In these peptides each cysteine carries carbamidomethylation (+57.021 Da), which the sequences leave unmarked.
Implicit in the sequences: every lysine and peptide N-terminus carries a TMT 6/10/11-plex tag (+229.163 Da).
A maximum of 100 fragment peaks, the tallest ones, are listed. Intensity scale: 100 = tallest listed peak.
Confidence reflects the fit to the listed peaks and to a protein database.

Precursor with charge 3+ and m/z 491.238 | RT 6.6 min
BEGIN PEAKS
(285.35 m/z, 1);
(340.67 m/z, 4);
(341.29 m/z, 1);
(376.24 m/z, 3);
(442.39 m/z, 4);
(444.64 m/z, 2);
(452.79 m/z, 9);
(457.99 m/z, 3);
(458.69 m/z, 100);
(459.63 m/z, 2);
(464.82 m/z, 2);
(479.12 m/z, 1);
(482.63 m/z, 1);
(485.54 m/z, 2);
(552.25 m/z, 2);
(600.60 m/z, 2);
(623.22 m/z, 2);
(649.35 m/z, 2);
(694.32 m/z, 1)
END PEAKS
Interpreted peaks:
ion	m/z
b4++	340.67
b5++	376.24
b6++	444.64
prec-H3PO4+++	458.69
prec-H2O+++	485.54
b3+	552.25
b9++	649.35
y6-H3PO4+	694.32
ID: GQHQAHS(ph)LER
Estimated confidence: firm, 99%
Also possible: n/a
Formula: C55[13C]4H96N20[15N]O21P
Explained intensity: 80%
Bonds covered: 5 of 9
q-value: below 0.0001
Source protein: Myelin proteolipid protein (Plp1, P60202)
Location: 128-137
Observed mass: 1470.692 Da
Order not shown by the fragments: G1-H3, S7-E9

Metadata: This sample is of Mus musculus origin. Striatum lysed in RIPA, acetone precipitated, reduced/alkylated, trypsin digested, TMT labelled and pooled; phosphopeptides enriched with Fe-NTA; nanoLC on PepMap C18 (240 min gradient), Orbitrap Fusion SPS-MS3. Conditions of this sample: material: striatum; treatment: L-DOPA; extract: phosphopeptide enrichment (Fe-NTA). Enzymatic digestion was performed using trypsin. The spectra come from Orbitrap Fusion, and fragmentation was by CID. Fragments were measured at unit resolution, so match them within 0.5 m/z.